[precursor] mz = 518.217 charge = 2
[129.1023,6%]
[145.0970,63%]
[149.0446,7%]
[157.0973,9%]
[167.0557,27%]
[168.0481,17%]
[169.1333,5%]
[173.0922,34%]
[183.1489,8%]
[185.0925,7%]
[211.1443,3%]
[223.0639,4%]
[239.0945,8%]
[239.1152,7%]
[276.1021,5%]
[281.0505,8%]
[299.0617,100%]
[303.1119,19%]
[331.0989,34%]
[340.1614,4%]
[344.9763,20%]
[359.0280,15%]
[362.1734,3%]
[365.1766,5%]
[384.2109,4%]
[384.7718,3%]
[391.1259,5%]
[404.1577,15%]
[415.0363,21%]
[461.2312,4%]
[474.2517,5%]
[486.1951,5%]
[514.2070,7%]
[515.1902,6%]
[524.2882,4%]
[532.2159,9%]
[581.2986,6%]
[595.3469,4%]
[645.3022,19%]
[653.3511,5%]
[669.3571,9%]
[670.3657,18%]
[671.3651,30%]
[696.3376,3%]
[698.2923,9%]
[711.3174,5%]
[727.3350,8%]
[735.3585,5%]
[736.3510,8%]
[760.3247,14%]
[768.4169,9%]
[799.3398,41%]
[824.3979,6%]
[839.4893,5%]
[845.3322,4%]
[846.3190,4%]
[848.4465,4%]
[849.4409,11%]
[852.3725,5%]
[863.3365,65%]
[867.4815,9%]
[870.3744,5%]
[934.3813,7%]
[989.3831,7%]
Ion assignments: {"303.1119": "y2", "404.1577": "y3", "532.2159": "y4", "645.3022": "y5", "760.3247": "y6", "863.3365": "y7", "934.3813": "y8", "173.0922": "b2", "276.1021": "b3", "391.1259": "b4", "870.3744": "b8", "239.1152": "y2-CH4SO", "340.1614": "y3-CH4SO", "514.2070": "y4-H2O", "515.1902": "y4-NH3", "581.2986": "y5-CH4SO", "799.3398": "y7-CH4SO", "845.3322": "y7-H2O", "846.3190": "y7-NH3", "486.1951": "b5-H2O", "852.3725": "b8-H2O", "145.0970": "a2"}
Rank 1: TACDIQTHM(ox) (almost certain, 99%)
Calculated mass: 1034.4161 Da | Explained intensity: 42% | Cleavages seen: 8 of 8 | Source protein: Mitogen-activated protein kinase kinase kinase 7 (MAP3K7, O43318) | Neutral mass: 1034.419 Da | Order not fixed by the main ion series: none

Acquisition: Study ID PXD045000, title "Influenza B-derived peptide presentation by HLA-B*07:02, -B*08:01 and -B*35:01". The sample is from Homo sapiens. The peptides were not produced by a protease digestion step. Spectrometer: Q Exactive.